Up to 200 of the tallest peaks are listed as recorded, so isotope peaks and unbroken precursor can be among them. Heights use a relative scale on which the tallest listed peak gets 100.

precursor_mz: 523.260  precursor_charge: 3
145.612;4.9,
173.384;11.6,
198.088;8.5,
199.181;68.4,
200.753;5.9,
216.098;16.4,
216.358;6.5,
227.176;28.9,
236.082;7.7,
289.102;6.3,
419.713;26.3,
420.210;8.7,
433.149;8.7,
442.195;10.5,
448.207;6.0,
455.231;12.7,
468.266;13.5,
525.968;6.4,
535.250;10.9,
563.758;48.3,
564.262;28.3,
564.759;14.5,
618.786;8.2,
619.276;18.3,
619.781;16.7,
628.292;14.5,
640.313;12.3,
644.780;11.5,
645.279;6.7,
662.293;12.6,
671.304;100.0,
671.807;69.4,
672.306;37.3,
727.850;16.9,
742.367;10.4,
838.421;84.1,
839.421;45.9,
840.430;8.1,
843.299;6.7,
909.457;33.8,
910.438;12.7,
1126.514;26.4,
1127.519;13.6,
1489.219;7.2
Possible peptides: {"LLSQGC(+57.02)APTGDHGVR": "almost certain, 99%"}
Elemental formula: C64H106N22O22S
Bond coverage: 9 of 14
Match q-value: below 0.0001
Protein match: Multifunctional fusion protein (miaA, A0A0D8FYH2)
Location: 318-332
Neutral mass: 1566.758 Da
Residues the ladder does not order: S3-Q4, P8-T9, G10-D11, G13-R15
What each peak is: 468.27 y_4; 640.31 y_6; 838.42 y_8; 419.71 y_8²⁺; 909.46 y_9; 455.23 y_9²⁺; 535.25 y_10²⁺; 1126.51 y_11; 563.76 y_11²⁺; 671.30 y_13²⁺; 727.85 y_14²⁺; 227.18 b_2; 619.28 b_12²⁺; 618.79 y_12-H2O²⁺; 662.29 y_13-H2O²⁺; 910.44 b_9-H2O; 199.18 a_2; 198.09 internal-SQ-H2O; 216.10 internal-SQ; 433.15 internal-SQGC(+57.02); 420.21 y_8²⁺ 13C; 564.26 y_11²⁺ 13C; 564.76 y_11²⁺ 13C2; 619.78 b_12²⁺ 13C; 671.81 y_13²⁺ 13C; 672.31 y_13²⁺ 13C2; 839.42 y_8 13C; 840.43 y_8 13C2; 1127.52 y_11 13C

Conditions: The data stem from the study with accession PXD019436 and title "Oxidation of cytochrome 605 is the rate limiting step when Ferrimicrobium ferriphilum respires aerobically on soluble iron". The material is from Ferrimicrobium acidiphilum DSM 19497. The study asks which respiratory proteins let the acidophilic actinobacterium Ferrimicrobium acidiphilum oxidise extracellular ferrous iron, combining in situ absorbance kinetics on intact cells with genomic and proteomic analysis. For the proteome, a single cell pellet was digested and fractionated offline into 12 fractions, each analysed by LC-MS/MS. Experimental condition: strain: DSM 19497; material: cells. Proteolysis: trypsin. The spectra come from Orbitrap Fusion, and fragmentation was by HCD.